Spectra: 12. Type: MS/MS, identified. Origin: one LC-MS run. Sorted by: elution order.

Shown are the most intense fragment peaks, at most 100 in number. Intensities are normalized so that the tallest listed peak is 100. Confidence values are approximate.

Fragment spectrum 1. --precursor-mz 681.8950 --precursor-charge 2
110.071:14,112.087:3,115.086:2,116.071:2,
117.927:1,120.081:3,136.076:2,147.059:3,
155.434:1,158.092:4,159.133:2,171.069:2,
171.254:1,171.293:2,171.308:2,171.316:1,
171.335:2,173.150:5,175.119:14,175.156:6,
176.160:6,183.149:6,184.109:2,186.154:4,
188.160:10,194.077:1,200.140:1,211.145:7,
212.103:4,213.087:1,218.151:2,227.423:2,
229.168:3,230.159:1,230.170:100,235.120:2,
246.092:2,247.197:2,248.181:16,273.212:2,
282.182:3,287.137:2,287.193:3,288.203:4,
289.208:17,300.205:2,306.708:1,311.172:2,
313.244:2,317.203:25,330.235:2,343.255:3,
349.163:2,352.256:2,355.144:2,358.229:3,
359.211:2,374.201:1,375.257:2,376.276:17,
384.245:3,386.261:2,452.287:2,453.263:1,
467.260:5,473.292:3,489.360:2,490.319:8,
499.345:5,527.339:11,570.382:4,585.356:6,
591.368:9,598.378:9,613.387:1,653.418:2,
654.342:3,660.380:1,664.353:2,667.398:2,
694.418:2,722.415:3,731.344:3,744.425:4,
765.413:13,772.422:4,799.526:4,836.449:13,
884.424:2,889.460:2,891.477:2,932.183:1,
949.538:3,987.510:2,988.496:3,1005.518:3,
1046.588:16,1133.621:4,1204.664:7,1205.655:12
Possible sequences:
1) [+229.1629]-SPLAC[+71.0371]TNK[+229.1629] [strong, 90%]
Annotation: 376.276 y1, 490.319 y2, 591.368 y3, 765.413 y4, 836.449 y5, 949.538 y6, 1046.588 y7, 317.203 b1, 527.339 b3, 598.378 b4, 772.422 b5, 987.510 b7, 473.292 y2-NH3, 374.201 y4-H2O++, 289.208 a1, 386.261 a2, 499.345 a3, 570.382 a4, 744.425 a5, 282.182 internal PLA, 230.170 whole tag

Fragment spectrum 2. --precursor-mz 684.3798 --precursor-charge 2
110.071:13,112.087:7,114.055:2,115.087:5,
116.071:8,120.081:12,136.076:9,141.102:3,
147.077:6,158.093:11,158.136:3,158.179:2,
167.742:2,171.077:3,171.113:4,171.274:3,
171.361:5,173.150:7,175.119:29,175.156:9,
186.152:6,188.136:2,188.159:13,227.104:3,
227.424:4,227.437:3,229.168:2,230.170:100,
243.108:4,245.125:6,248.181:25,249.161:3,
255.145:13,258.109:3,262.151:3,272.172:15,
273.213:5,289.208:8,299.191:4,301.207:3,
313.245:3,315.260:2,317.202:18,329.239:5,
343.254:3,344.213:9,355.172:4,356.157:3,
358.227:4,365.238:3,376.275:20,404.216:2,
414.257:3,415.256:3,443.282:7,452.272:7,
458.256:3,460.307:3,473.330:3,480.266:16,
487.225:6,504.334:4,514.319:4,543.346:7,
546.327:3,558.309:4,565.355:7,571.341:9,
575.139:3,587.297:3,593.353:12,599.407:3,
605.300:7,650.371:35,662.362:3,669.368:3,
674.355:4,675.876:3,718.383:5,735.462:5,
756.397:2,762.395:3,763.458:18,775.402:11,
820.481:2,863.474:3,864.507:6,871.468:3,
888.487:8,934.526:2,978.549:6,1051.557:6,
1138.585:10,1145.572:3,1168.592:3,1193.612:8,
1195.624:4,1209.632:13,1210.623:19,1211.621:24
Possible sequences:
1) [+229.1629]-SYLGLTNQSR [very strong, 99%]
Annotation: 175.119 y1, 262.151 y2, 605.300 y5, 718.383 y6, 775.402 y7, 888.487 y8, 1051.557 y9, 317.202 b1, 480.266 b2, 593.353 b3, 650.371 b4, 763.458 b5, 864.507 b6, 978.549 b7, 158.093 y1-NH3, 245.125 y2-NH3, 487.225 y4-NH3, 587.297 y5-H2O, 871.468 y8-NH3, 289.208 a1, 452.272 a2, 565.355 a3, 735.462 a5, 112.087 imm(R-NH3), 136.076 imm(Y), 230.170 whole tag

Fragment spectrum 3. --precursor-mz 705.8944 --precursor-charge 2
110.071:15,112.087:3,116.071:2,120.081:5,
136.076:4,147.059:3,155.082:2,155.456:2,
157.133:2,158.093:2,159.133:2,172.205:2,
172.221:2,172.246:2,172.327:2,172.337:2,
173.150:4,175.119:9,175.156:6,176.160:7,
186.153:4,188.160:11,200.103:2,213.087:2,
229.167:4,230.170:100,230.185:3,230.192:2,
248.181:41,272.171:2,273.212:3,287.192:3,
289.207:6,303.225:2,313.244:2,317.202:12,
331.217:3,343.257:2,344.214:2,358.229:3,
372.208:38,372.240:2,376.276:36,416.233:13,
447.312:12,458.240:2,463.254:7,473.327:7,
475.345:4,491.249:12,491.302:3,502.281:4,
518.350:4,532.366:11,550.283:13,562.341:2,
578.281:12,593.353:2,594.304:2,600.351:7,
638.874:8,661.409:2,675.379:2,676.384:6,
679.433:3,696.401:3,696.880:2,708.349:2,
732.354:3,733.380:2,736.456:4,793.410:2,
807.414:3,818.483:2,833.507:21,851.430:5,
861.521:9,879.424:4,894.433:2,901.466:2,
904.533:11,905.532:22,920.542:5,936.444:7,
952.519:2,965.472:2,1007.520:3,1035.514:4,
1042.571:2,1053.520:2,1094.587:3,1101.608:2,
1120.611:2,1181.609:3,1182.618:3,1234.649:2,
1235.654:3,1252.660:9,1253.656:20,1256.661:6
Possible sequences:
1) [+229.1629]-SC[+71.0371]SPGFGVK[+229.1629] [strong, 90%]
Annotation: 376.276 y1, 475.345 y2, 532.366 y3, 679.433 y4, 736.456 y5, 833.507 y6, 920.542 y7, 1094.587 y8, 317.202 b1, 491.249 b2, 578.281 b3, 732.354 b5, 879.424 b6, 936.444 b7, 1035.514 b8, 289.207 a1, 463.254 a2, 550.283 a3, 851.430 a6, 1007.520 a8, 458.240 internal PGFGV, 120.081 imm(F), 230.170 whole tag

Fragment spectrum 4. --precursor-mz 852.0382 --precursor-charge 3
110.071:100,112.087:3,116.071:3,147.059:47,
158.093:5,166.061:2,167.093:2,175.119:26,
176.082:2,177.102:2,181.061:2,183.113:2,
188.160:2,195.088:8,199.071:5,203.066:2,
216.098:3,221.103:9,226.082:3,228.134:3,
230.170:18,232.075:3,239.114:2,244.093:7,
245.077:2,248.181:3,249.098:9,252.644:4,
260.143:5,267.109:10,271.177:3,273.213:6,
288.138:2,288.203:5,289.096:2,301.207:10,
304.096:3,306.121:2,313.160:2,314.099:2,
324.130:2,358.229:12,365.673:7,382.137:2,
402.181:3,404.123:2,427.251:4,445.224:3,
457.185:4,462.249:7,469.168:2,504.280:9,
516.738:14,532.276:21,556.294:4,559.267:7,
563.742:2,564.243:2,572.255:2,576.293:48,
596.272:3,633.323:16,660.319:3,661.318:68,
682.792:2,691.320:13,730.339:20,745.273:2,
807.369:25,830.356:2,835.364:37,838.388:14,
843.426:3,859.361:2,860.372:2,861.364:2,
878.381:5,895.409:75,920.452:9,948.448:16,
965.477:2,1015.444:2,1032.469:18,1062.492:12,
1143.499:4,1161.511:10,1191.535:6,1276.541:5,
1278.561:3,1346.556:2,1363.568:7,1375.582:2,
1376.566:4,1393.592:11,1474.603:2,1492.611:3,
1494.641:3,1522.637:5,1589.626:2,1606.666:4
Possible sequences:
1) [+229.1629]-AGC[+71.0371]EC[+71.0371]LNESDEHGFDNC[+71.0371]LR [strong, 90%]
Annotation: 175.119 y1, 288.203 y2, 462.249 y3, 576.293 y4, 691.320 y5, 838.388 y6, 895.409 y7, 1032.469 y8, 516.738 y8++, 1161.511 y9, 1276.541 y10, 1363.568 y11, 1492.611 y12, 1606.666 y13, 860.372 y14++, 301.207 b1, 358.229 b2, 532.276 b3, 661.318 b4, 835.364 b5, 948.448 b6, 1062.492 b7, 1191.535 b8, 1278.561 b9, 1393.592 b10, 1522.637 b11, 830.356 b12++, 158.093 y1-NH3, 271.177 y2-NH3, 445.224 y3-NH3, 559.267 y4-NH3, 878.381 y7-NH3, 1015.444 y8-NH3, 1143.499 y9-H2O, 572.255 y9-H2O++, 1346.556 y11-NH3, 1474.603 y12-H2O, 1589.626 y13-NH3, 1375.582 b10-H2O, 1376.566 b10-NH3, 273.213 a1, 504.280 a3, 633.323 a4, 807.369 a5, 920.452 a6, 1494.641 a11, 167.093 internal HG-CO, 195.088 internal HG, 203.066 internal SD, 216.098 internal NE-CO, 226.082 internal NE-H2O, 228.134 internal LN, 232.075 internal GC[+71.0371], 239.114 internal EH-CO, 244.093 internal NE, 245.077 internal DE, 249.098 internal EH-H2O, 260.143 internal C[+71.0371]L-CO, 267.109 internal EH, 288.138 internal C[+71.0371]L, 289.096 internal NC[+71.0371], 304.096 internal C[+71.0371]E, 306.121 internal EHG-H2O, 324.130 internal EHG, 382.137 internal DEH, 402.181 internal C[+71.0371]LN, 404.123 internal DNC[+71.0371], 457.185 internal HGFD, 469.168 internal SDEH, 110.071 imm(H), 112.087 imm(R-NH3), 230.170 whole tag

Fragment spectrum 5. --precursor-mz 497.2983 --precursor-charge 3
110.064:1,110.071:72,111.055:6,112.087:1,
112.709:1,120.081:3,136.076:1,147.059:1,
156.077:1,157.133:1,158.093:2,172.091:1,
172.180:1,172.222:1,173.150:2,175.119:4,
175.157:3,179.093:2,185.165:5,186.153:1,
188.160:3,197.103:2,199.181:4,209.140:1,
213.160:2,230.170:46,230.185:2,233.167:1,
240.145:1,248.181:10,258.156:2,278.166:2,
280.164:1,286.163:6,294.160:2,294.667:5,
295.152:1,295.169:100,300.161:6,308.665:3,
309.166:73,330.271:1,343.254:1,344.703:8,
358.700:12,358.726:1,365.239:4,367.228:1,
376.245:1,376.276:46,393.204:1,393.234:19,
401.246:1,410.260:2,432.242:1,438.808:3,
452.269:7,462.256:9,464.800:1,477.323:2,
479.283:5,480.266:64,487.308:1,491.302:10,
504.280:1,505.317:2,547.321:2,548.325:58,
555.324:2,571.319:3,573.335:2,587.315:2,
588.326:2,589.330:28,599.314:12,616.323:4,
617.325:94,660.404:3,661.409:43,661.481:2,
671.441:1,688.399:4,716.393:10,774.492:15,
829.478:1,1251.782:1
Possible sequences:
1) [+229.1629]-YSHVILGDK[+229.1629] [very strong, 99%]
Annotation: 376.276 y1, 491.302 y2, 548.325 y3, 661.409 y4, 774.492 y5, 393.234 b1, 480.266 b2, 617.325 b3, 309.166 b3++, 716.393 b4, 358.700 b4++, 829.478 b5, 462.256 b2-H2O, 599.314 b3-H2O, 300.161 b3-H2O++, 365.239 a1, 452.269 a2, 589.330 a3, 688.399 a4, 185.165 internal VI-CO, 213.160 internal VI, 110.071 imm(H), 136.076 imm(Y), 230.170 whole tag

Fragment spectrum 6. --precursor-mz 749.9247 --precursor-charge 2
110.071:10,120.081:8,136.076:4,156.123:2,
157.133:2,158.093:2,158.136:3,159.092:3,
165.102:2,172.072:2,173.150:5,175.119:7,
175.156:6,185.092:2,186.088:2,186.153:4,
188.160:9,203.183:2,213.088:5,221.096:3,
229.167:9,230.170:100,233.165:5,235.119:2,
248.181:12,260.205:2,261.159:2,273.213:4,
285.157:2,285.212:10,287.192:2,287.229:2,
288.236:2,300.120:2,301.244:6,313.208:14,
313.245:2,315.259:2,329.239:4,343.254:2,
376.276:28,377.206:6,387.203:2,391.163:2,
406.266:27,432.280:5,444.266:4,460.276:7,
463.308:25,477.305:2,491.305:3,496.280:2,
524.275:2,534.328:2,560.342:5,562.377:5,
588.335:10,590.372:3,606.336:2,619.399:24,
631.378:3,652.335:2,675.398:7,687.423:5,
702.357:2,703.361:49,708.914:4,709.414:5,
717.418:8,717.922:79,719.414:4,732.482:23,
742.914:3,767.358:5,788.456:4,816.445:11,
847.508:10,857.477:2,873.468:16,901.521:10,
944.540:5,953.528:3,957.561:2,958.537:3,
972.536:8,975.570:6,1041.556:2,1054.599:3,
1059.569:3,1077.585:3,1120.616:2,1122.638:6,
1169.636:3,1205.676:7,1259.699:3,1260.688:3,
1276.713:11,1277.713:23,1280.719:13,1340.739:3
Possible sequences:
1) [+229.1629]-M[+15.9949]FQDIGVSK[+229.1629] [very strong, 99%]
Annotation: 376.276 y1, 463.308 y2, 562.377 y3, 619.399 y4, 732.482 y5, 847.508 y6, 975.570 y7, 1122.638 y8, 377.206 b1, 524.275 b2, 652.335 b3, 767.358 b4, 957.561 y7-H2O, 958.537 y7-NH3, 460.276 b2-CH4SO, 588.335 b3-CH4SO, 703.361 b4-CH4SO, 816.445 b5-CH4SO, 873.468 b6-CH4SO, 972.536 b7-CH4SO, 1059.569 b8-CH4SO, 496.280 a2, 717.922 parent-CH4SO++, 120.081 imm(F), 230.170 whole tag

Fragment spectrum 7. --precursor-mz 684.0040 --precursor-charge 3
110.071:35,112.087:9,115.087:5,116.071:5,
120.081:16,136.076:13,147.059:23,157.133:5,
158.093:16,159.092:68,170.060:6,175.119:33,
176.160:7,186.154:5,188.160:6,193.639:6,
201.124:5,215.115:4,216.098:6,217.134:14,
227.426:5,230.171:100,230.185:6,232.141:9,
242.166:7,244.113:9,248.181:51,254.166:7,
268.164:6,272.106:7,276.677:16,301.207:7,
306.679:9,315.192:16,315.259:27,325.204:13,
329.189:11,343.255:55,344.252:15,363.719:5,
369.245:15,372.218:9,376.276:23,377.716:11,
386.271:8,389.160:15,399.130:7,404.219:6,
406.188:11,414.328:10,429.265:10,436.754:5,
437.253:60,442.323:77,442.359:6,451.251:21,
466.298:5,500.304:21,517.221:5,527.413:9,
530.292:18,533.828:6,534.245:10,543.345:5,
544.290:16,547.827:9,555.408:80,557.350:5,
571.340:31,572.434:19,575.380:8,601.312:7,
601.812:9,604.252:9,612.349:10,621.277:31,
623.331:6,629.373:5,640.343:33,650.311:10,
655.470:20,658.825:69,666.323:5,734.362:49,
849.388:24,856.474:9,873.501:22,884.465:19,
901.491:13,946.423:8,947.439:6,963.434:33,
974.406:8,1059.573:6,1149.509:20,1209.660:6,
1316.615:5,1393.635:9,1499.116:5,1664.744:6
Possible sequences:
1) [+229.1629]-RPC[+71.0371]PFWNDISQC[+71.0371]GR [strong, 90%]
Annotation: 175.119 y1, 232.141 y2, 406.188 y3, 534.245 y4, 621.277 y5, 734.362 y6, 849.388 y7, 963.434 y8, 1149.509 y9, 1393.635 y11, 1664.744 y13, 386.271 b1, 193.639 b1++, 242.166 b2++, 329.189 b3++, 377.716 b4++, 901.491 b5, 451.251 b5++, 544.290 b6++, 601.312 b7++, 658.825 b8++, 158.093 y1-NH3, 215.115 y2-NH3, 389.160 y3-NH3, 517.221 y4-NH3, 604.252 y5-NH3, 466.298 b2-NH3, 640.343 b3-NH3, 884.465 b5-NH3, 650.311 b8-NH3++, 629.373 a3, 873.501 a5, 112.087 imm(R-NH3), 120.081 imm(F), 159.092 imm(W), 230.171 whole tag, 601.812 b7++ isotope

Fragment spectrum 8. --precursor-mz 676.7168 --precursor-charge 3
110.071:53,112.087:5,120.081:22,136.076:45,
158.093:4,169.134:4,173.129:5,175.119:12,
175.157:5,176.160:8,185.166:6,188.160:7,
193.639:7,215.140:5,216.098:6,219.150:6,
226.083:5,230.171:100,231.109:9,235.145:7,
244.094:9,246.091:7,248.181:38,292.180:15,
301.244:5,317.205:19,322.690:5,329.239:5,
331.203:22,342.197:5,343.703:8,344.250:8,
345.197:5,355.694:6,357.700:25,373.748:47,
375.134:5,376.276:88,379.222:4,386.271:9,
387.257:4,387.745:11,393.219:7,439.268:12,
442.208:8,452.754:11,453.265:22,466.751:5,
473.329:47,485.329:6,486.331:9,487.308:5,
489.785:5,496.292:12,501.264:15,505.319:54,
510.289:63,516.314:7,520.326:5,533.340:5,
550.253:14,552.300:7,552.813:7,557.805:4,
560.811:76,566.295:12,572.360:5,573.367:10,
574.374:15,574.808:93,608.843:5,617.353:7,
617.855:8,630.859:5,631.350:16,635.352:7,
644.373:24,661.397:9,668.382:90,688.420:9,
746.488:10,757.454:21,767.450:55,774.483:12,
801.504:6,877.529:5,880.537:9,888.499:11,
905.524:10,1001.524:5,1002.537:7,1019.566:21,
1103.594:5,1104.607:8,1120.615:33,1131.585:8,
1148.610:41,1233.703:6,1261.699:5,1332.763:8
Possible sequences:
1) [+229.1629]-RFQIMNEIVYEK[+229.1629] [very strong, 99%]
Annotation: 376.276 y1, 505.319 y2, 668.382 y3, 767.450 y4, 880.537 y5, 386.271 b1, 193.639 b1++, 533.340 b2, 661.397 b3, 331.203 b3++, 774.483 b4, 387.745 b4++, 905.524 b5, 453.265 b5++, 1019.566 b6, 510.289 b6++, 1148.610 b7, 574.808 b7++, 1261.699 b8, 631.350 b8++, 487.308 y2-H2O, 496.292 y6-H2O++, 516.314 b2-NH3, 644.373 b3-NH3, 322.690 b3-NH3++, 757.454 b4-NH3, 888.499 b5-NH3, 1002.537 b6-NH3, 1131.585 b7-NH3, 566.295 b7-NH3++, 746.488 a4, 877.529 a5, 1120.615 a7, 1233.703 a8, 216.098 internal NE-CO, 226.083 internal NE-H2O, 244.094 internal NE, 246.091 internal MN, 375.134 internal MNE, 112.087 imm(R-NH3), 120.081 imm(F), 136.076 imm(Y), 230.171 whole tag

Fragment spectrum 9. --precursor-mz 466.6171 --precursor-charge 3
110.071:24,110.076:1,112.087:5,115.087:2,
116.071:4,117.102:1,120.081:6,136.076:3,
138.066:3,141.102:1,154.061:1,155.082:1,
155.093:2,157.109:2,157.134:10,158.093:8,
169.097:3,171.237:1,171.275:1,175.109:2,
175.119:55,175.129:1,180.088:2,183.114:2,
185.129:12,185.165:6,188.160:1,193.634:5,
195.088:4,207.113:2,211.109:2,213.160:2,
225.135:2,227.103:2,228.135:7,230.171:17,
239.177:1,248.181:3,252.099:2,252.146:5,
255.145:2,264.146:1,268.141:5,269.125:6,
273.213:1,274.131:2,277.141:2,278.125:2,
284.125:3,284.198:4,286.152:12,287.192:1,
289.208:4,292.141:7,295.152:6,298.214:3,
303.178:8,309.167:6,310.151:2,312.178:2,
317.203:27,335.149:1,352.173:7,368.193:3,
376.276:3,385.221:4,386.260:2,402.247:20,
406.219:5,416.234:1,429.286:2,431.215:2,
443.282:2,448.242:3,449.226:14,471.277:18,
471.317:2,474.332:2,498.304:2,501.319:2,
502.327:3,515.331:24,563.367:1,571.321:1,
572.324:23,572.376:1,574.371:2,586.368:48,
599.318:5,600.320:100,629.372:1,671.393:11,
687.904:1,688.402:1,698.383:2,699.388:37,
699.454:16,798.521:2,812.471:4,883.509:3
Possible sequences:
1) [+229.1629]-SPGEVLALVQR [very strong, 99%]
Annotation: 175.119 y1, 303.178 y2, 402.247 y3, 515.331 y4, 586.368 y5, 699.454 y6, 798.521 y7, 317.203 b1, 471.277 b3, 600.320 b4, 699.388 b5, 812.471 b6, 883.509 b7, 157.109 y1-H2O, 158.093 y1-NH3, 286.152 y2-NH3, 385.221 y3-NH3, 498.304 y4-NH3, 289.208 a1, 386.260 a2, 443.282 a3, 572.324 a4, 671.393 a5, 155.082 internal PG, 157.134 internal LA-CO, 185.129 internal LA, 185.165 internal VL-CO, 213.160 internal VL, 228.135 internal VQ, 284.125 internal PGE, 284.198 internal VLA, 298.214 internal LAL, 112.087 imm(R-NH3), 230.171 whole tag

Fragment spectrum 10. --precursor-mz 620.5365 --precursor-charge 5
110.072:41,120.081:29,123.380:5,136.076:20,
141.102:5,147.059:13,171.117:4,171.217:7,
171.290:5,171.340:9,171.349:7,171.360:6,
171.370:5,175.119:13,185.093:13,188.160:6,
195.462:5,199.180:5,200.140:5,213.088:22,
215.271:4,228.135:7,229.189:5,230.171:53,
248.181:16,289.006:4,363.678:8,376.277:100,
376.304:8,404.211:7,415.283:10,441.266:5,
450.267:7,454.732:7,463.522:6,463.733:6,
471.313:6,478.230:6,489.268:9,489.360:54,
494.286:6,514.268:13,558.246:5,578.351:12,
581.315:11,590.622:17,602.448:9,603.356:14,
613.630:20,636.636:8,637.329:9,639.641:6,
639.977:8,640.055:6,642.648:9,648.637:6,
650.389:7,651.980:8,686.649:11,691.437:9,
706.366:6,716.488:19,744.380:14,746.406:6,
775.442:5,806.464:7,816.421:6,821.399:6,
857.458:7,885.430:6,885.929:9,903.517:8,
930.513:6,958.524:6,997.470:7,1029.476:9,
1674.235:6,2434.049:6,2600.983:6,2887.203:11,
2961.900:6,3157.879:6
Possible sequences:
1) [+229.1629]-M[+15.9949]HPDLSPHLHTEEC[+71.0371]NVLINLLK[+229.1629] [strong, 90%]
Annotation: 376.277 y1, 489.360 y2, 602.448 y3, 716.488 y4, 415.283 y5++, 514.268 b2, 363.678 b4++, 463.733 b6++, 637.329 b9++, 885.430 b13++, 590.622 b13+++, 648.637 b14+++, 1029.476 b15++, 686.649 b15+++, 450.267 b2-CH4SO, 454.732 b6-H2O++, 110.072 imm(H), 230.171 whole tag, 885.929 b13++ isotope

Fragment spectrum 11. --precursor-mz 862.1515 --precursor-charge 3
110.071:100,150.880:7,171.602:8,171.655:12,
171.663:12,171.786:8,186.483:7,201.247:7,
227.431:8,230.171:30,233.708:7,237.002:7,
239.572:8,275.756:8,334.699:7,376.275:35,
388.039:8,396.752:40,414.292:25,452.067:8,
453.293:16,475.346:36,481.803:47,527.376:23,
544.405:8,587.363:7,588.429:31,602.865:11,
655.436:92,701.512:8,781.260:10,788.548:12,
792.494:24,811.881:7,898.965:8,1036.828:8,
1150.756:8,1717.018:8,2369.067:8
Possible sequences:
1) [+229.1629]-AILQHLGLESTC[+71.0371]DDSIIVK[+229.1629] [strong, 90%]
Annotation: 376.275 y1, 475.346 y2, 588.429 y3, 701.512 y4, 788.548 y5, 414.292 b2, 527.376 b3, 655.436 b4, 792.494 b5, 396.752 b5++, 453.293 b6++, 481.803 b7++, 602.865 b9++, 898.965 b14++, 110.071 imm(H), 230.171 whole tag

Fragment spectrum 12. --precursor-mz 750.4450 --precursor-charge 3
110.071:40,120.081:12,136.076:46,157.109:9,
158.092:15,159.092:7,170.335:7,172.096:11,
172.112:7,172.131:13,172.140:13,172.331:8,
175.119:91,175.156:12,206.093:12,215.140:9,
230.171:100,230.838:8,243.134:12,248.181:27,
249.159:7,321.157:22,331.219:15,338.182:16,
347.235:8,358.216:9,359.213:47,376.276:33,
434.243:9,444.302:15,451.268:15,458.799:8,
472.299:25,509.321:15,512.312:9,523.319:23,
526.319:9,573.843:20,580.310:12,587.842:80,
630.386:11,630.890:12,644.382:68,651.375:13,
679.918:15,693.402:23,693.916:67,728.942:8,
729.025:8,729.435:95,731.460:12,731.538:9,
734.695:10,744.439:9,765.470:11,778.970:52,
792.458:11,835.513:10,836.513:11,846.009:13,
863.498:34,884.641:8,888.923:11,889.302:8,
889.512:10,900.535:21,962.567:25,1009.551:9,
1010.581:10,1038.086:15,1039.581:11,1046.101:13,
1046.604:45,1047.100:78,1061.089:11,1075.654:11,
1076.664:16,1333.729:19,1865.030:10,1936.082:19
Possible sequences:
1) [+229.1629]-EISK[+229.1629]EELVAVLELYR [very strong, 99%]
Annotation: 175.119 y1, 338.182 y2, 451.268 y3, 580.310 y4, 693.402 y5, 792.458 y6, 863.498 y7, 962.567 y8, 1075.654 y9, 1333.729 y11, 846.009 y12++, 889.512 y13++, 359.213 b1, 472.299 b2, 458.799 b4++, 523.319 b5++, 587.842 b6++, 644.382 b7++, 693.916 b8++, 729.435 b9++, 778.970 b10++, 835.513 b11++, 157.109 y1-H2O, 158.092 y1-NH3, 321.157 y2-NH3, 434.243 y3-NH3, 331.219 a1, 444.302 a2, 744.439 parent-H2O+++, 215.140 internal EL-CO, 243.134 internal EL, 136.076 imm(Y), 230.171 whole tag

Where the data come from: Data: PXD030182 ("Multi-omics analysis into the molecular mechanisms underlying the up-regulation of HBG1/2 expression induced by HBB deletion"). The sample was taken from Homo sapiens. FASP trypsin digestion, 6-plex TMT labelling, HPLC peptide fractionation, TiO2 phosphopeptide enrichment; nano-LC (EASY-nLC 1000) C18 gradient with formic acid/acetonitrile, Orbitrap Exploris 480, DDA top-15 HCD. Sample conditions: strain: HUDEP2; material: cells; mixed conditions: wild type and HBB knockout. Protein cleavage by trypsin. For these spectra the fragmentation method was HCD.